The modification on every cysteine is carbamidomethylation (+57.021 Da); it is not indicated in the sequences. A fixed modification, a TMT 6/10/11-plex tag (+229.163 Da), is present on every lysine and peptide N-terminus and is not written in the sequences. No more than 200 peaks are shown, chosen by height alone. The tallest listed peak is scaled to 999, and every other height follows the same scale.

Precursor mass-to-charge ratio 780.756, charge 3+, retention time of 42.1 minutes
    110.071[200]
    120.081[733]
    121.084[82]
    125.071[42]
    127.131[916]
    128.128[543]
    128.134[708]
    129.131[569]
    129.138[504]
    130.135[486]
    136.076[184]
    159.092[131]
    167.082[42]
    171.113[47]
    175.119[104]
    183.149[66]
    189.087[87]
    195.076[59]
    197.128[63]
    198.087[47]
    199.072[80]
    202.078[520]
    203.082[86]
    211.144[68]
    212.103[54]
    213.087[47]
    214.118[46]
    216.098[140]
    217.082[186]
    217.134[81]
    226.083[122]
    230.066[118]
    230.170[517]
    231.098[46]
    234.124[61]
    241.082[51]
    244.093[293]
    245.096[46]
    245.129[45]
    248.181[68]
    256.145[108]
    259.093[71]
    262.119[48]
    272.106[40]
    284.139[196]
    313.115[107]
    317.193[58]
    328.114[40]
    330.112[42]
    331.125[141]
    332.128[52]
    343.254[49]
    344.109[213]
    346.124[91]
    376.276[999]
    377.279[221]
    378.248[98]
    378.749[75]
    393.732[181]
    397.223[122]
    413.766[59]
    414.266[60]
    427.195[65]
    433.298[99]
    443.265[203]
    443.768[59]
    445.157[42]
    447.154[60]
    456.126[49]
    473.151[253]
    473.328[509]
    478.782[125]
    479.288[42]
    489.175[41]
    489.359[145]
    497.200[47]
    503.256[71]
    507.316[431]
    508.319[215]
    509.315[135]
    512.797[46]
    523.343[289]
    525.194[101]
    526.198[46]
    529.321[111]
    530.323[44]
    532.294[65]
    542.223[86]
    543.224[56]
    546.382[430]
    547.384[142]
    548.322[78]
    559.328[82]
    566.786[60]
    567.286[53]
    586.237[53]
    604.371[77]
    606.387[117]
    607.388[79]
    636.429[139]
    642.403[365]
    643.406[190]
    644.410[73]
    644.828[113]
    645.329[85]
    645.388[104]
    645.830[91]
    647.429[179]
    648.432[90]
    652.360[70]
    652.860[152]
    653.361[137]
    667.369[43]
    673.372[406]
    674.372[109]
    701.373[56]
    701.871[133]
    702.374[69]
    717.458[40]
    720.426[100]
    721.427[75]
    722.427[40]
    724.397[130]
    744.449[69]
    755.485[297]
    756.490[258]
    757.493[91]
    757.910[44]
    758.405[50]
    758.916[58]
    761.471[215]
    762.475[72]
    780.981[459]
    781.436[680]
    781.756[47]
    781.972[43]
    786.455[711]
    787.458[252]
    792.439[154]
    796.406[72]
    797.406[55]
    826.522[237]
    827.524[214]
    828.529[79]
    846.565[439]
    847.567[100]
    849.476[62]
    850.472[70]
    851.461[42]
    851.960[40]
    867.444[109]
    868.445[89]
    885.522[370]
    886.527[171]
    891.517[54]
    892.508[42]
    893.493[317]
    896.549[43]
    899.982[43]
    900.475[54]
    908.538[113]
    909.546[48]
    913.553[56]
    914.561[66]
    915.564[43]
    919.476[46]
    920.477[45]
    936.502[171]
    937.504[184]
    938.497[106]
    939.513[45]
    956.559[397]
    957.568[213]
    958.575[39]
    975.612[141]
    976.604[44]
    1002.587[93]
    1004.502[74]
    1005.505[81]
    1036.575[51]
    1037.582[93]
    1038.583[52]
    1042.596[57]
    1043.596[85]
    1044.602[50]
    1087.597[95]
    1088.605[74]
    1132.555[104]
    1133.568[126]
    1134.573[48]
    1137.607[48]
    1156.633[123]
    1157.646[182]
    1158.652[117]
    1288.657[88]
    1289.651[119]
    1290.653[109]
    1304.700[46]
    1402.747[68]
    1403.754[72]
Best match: VTENLVAMSEEFNTGIK - 0.99
Formula: C97[13C]8H172N22[15N]2O33S; Calculated mass: 2339.2448 Da; Matched intensity: 38%; Cleavages seen: 13 of 16; Protein match: DUF47 domain-containing protein (EG352_20815, A0A1Z3VXT4); Stretches of unproven order: V1-E3, S9-E10
Labelled peaks:
* 120.081 = F immonium
* 121.084 = F immonium isotope
* 127.131 = tag reporter
* 128.128 = tag reporter
* 128.134 = tag reporter
* 129.131 = tag reporter
* 129.138 = tag reporter
* 130.135 = tag reporter
* 230.170 = intact tag
* 328.114 = internal SEE-H2O
* 346.124 = internal SEE
* 376.276 = y(1)
* 377.279 = y(1) isotope
* 489.359 = y(2)
* 546.382 = y(3)
* 547.384 = y(3) isotope
* 559.328 = b(3)
* 647.429 = y(4)
* 648.432 = y(4) isotope
* 673.372 = b(4)
* 674.372 = b(4) isotope
* 744.449 = y(5)-NH3
* 761.471 = y(5)
* 762.475 = y(5) isotope
* 786.455 = b(5)
* 787.458 = b(5) isotope
* 885.522 = b(6)
* 886.527 = b(6) isotope
* 891.517 = y(6)-NH3
* 908.538 = y(6)
* 909.546 = y(6) isotope
* 956.559 = b(7)
* 957.568 = b(7) isotope
* 958.575 = b(7) 2nd isotope
* 1037.582 = y(7)
* 1038.583 = y(7) isotope
* 1087.597 = b(8)
* 1088.605 = b(8) isotope

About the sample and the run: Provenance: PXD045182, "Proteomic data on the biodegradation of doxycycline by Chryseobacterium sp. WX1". organism=Chryseobacterium sp. P567. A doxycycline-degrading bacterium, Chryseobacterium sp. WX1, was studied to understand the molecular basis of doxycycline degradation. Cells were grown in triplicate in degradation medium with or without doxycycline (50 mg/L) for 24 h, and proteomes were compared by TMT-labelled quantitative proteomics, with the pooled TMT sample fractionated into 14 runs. Cells lysed in 8 M urea/1% SDS with sonication, BCA quantified, reduced, alkylated, digested; peptides TMT-labelled, pooled, fractionated by high-pH C18 UPLC; fractions analysed on Orbitrap Exploris 480. The sample: strain: WX1; material: cells; time: 24 h; medium: doxycycline degradation medium. The proteins had been digested by trypsin. The peptide ions were fragmented by HCD; the mass spectrometer was Orbitrap Exploris 480.